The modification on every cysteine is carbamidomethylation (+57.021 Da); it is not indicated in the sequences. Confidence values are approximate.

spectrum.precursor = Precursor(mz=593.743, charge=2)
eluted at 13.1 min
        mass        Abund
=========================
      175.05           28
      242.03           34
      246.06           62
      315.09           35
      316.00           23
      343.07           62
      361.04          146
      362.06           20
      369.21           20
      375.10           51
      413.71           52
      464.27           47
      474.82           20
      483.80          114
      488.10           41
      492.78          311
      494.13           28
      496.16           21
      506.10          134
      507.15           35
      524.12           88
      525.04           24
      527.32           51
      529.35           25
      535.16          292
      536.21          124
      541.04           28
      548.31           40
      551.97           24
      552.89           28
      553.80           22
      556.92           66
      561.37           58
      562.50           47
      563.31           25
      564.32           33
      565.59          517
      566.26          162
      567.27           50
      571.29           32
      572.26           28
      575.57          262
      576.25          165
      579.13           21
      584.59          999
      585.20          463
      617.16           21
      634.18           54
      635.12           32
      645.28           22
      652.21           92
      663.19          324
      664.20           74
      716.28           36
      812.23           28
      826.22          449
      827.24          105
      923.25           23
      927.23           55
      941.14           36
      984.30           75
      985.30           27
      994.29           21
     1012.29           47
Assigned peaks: 246.06: y2 +AR, 375.10: y3 +E, 535.16: y4 +C, 663.19: y5 +Q, 826.22: y6 +Y, 927.23: y7 +T, 492.78: y8++ +G, 361.04: b4, 524.12: b5 +Y, 652.21: b6 +Q, 812.23: b7 +C, 1012.29: b9 +EA, 645.28: y5-H2O, 483.80: y8-H2O++, 242.03: b3-H2O, 343.07: b4-H2O, 506.10: b5-H2O, 634.18: b6-H2O, 923.25: b8-H2O, 994.29: b9-H2O, 496.16: a5, 584.59: precursor-H2O++, 362.06: b4 isotope, 507.15: b5-H2O isotope, 525.04: b5 isotope, 536.21: y4 isotope, 664.20: y5 isotope, 827.24: y6 isotope
Best hit: DSGTYQCEAR (confidence 99%)
Mods: only the fixed ones; Cleavages seen: 8 of 9; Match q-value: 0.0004; Order taken from the database: D1-S2

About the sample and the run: Experimental condition: run type: standard; material: synthetic tryptic peptide pool. How were the spectra acquired? On Orbitrap Fusion ETD, using CID. Expect fragment mass errors of up to 0.5 m/z. The sample consists of synthetic peptides.